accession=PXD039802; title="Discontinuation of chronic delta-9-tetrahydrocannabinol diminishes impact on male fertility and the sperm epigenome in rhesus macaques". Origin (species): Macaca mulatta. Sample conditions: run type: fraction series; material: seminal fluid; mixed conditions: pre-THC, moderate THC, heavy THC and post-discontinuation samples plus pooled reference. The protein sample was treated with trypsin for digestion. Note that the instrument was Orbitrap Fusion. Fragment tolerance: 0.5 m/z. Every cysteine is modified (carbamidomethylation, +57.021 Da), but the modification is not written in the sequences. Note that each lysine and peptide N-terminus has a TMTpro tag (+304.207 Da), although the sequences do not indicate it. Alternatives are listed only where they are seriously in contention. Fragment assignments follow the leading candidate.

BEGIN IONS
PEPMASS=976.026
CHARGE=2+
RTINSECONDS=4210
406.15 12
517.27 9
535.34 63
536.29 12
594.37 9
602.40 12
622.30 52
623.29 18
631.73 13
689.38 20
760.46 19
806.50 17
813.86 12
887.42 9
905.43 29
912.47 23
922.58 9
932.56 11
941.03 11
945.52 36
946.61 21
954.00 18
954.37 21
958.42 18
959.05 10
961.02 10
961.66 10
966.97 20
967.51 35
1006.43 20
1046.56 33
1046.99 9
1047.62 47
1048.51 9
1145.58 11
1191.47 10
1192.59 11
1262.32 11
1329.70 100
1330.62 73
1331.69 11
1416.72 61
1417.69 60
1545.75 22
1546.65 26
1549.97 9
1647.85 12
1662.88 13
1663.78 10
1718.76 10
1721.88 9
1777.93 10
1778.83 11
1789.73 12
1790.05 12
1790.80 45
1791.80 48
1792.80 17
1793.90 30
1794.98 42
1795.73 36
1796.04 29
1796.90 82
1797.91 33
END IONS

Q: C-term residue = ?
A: Arginine, symbol R.

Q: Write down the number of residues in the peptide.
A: The peptide is 17 residues long.

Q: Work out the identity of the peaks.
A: y6 at 602.40, y7 +S at 689.38, y8 +A at 760.46, y10 +GQ at 945.52, y11 +T at 1046.56, y12 +V at 1145.58, y14 +PS at 1329.70, y15 +S at 1416.72, y16 +E at 1545.75, b1 +T at 406.15, b2 +E at 535.34, b3 +S at 622.30, b5 +PS at 806.50, b6 +V at 905.43, b7 +T at 1006.43, b9 +GQ at 1191.47, b14 at 1662.88, b2-H2O at 517.27, b6-H2O at 887.42, a3 at 594.37, precursor-H2O++ at 966.97, b2 isotope at 536.29, b3 isotope at 623.29, y10 isotope at 946.61, y14 isotope at 1330.62, y15 isotope at 1417.69, y16 isotope at 1546.65, b14 isotope at 1663.78

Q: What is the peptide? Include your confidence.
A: TESPSVTGQASSLLGGR
Estimated confidence: very high, 99%

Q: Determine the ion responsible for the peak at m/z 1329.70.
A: At m/z 1329.70 the ion is y14, which denotes the last 14 residues (PSVTGQASSLLGGR), charge 1+.